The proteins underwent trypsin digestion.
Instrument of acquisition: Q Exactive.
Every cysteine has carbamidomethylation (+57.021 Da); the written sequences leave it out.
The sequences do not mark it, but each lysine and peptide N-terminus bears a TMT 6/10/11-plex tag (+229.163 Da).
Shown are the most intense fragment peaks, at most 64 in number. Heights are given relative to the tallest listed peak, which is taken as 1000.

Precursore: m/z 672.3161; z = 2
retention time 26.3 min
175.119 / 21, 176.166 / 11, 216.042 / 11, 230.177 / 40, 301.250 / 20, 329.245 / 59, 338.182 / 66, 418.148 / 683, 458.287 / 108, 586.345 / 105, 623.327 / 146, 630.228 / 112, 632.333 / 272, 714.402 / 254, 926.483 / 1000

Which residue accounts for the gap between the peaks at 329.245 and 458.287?
With a residue mass of 129.043, glutamate (E) matches the gap of 129.042.

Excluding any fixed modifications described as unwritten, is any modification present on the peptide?
Yes - phosphorylation on Y7.

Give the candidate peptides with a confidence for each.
{"VEQQPDY[Phospho]R": 0.99}

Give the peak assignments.
175.119 = y1, 418.148 = y2, 630.228 = y4, 329.245 = b1, 458.287 = b2, 586.345 = b3, 714.402 = b4, 926.483 = b6, 301.250 = a1, 623.327 = prec-H3PO4++, 216.042 = imm Y(ph)

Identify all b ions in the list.
b1, b2, b3, b4 and b6.

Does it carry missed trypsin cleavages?
The peptide contains none.